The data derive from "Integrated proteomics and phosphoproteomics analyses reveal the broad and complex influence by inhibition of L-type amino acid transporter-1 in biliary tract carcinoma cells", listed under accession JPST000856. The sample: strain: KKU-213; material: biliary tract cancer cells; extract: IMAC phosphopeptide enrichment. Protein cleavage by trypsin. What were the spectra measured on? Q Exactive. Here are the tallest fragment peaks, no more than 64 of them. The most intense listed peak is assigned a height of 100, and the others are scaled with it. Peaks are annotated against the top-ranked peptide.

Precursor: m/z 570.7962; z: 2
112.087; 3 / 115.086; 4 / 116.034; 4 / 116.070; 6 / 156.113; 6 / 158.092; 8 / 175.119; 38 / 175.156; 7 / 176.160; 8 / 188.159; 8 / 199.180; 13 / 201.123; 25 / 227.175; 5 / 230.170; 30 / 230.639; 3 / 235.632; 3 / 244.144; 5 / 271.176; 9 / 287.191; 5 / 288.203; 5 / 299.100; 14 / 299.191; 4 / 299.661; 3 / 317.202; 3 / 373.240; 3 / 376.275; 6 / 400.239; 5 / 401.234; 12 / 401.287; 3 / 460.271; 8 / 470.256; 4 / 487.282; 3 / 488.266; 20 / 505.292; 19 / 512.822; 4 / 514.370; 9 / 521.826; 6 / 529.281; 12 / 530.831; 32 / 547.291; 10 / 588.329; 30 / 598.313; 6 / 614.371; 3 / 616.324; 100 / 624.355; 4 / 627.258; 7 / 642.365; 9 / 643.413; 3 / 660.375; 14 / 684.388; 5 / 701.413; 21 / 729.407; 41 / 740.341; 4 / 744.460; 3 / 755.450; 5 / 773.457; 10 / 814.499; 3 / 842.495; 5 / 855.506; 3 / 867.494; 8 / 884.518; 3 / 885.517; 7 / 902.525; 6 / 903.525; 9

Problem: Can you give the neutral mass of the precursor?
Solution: First m/z − 1.00728, then × 2: 1139.578 Da.

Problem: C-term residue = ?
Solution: Serine, symbol S.

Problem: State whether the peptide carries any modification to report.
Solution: Modified: yes (a TMT 6/10/11-plex tag on the N-terminus and phosphorylation on S8).

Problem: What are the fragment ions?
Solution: 299.10 -> y2 | 287.19 -> b1 | 401.23 -> b2 | 488.27 -> b3 | 616.32 -> b4 | 729.41 -> b5 | 842.50 -> b6 | 201.12 -> y2-H3PO4 | 470.26 -> b3-H2O | 598.31 -> b4-H2O | 373.24 -> a2 | 460.27 -> a3 | 588.33 -> a4 | 701.41 -> a5 | 814.50 -> a6 | 230.17 -> whole tag

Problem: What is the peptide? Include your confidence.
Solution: [TMT6plex]-GNSQLLLS[Phospho]
ID confidence: 99%

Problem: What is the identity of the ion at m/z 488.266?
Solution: That's b3 at m/z 488.266, in other words the first 3 residues (GNS), charge 1+.

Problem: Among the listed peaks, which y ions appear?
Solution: y2.

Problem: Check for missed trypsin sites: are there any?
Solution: No.